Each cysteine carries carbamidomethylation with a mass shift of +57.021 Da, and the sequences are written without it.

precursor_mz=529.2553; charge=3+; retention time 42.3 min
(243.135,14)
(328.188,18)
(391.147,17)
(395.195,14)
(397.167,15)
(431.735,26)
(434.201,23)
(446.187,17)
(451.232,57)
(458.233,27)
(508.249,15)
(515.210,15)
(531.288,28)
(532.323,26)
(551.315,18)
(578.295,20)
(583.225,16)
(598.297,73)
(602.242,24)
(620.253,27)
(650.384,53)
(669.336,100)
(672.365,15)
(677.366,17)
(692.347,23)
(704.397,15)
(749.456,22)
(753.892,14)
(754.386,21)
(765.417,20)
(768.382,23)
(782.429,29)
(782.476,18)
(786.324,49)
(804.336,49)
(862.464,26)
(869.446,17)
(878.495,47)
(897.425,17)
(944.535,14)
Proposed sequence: KSDDSSPSIAFFER
ID confidence: high, 99%
PTMs: none
Molecular formula: C69H104N18O25
Calculated mass: 1584.7420 Da
Order taken from the database: K1-D4, F12-R14
Peak assignments: 434.20 is y3-NH3; 446.19 is b4; 451.23 is y3; 515.21 is b5-H2O; 598.30 is y4; 602.24 is b6-H2O; 620.25 is b6; 669.34 is y5; 782.43 is y6; 786.32 is b8-H2O; 804.34 is b8; 869.45 is y7

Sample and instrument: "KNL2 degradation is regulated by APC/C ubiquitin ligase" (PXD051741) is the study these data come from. Organism(s): Arabidopsis thaliana. Conditions of this sample: extract: IgG bead affinity purification, in-gel tryptic digest. Protein digestion was performed with trypsin. Measurements were performed with maXis as the instrument.